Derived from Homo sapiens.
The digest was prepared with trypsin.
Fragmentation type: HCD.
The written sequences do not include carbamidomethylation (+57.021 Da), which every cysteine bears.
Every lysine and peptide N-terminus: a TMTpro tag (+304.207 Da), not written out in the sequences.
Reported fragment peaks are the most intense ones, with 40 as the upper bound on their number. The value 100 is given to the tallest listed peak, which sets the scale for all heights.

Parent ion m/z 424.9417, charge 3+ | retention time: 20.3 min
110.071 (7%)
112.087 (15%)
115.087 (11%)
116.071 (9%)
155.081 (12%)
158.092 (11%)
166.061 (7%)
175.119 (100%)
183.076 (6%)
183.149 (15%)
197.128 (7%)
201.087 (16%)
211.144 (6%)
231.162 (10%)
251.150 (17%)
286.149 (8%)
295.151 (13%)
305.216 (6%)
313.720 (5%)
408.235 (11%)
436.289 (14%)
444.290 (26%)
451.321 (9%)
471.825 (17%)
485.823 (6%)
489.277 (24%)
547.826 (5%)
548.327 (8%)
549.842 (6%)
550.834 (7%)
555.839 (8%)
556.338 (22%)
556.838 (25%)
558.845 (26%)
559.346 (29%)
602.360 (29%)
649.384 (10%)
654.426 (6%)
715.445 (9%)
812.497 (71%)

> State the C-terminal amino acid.
Arginine (R)

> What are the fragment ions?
{"112.087": "Imm-R-NH3", "158.092": "y1-NH3", "175.119": "y1", "183.149": "int. PI-CO", "211.144": "int. PI", "231.162": "b1++", "286.149": "y2-NH3", "305.216": "intact tag", "436.289": "b5++", "485.823": "b6++", "489.277": "y4", "602.360": "y5", "654.426": "b3-NH3", "715.445": "y6", "812.497": "y7"}

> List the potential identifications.
  RPILSVQR: 99%

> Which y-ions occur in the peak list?
y1, y4, y5, y6 and y7.

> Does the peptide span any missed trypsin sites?
No site was missed.